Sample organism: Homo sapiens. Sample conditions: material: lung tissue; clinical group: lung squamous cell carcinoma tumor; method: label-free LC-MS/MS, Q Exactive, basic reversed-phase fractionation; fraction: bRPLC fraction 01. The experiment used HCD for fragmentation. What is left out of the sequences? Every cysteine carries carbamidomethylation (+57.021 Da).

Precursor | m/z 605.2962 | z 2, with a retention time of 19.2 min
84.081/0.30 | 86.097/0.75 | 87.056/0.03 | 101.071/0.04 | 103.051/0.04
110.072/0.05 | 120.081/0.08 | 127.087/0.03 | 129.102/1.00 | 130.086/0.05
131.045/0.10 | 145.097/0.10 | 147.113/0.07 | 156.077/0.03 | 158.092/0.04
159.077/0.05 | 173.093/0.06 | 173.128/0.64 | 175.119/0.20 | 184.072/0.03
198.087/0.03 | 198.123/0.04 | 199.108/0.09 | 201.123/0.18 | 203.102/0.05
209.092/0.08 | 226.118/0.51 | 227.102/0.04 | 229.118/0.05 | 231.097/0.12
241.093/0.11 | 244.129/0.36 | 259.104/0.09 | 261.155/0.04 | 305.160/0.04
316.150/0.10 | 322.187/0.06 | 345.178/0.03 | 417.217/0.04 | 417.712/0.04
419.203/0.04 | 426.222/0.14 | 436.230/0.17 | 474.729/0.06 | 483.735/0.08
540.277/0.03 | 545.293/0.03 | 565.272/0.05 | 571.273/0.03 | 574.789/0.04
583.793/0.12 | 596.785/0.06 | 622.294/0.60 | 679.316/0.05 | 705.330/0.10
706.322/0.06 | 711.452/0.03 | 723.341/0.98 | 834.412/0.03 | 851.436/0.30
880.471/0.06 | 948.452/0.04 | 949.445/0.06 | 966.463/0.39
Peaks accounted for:
ion	m/z
y(1)	175.119
y(2)	322.187
y(3)	436.230
y(4)	565.272
y(5)	622.294
y(6)	723.341
y(7)	851.436
y(7)++	426.222
y(8)	966.463
y(8)++	483.735
y(9)++	540.277
b(1)	131.045
b(2)	244.129
y(1)-NH3	158.092
y(2)-NH3	305.160
y(3)-NH3	419.203
y(6)-H2O	705.330
y(7)-NH3	834.412
y(7)-H2O++	417.217
y(7)-NH3++	417.712
y(8)-H2O	948.452
y(8)-NH3	949.445
y(8)-H2O++	474.729
b(2)-H2O	226.118
b(5)-NH3	571.273
a(1)	103.051
p-NH3++	596.785
int TG	159.077
int ID-CO	201.123
int ID	229.118
int DKT	345.178
imm. K-NH3	84.081
imm. L/I	86.097
imm. N	87.056
imm. F	120.081
Leading candidate: [Carbamyl]-SIDKTGENFR, 99%
Backbone bonds with an ion: 9 of 9; Species: Homo sapiens; Precursor neutral mass: 1208.578 Da; Residues the ladder does not order: none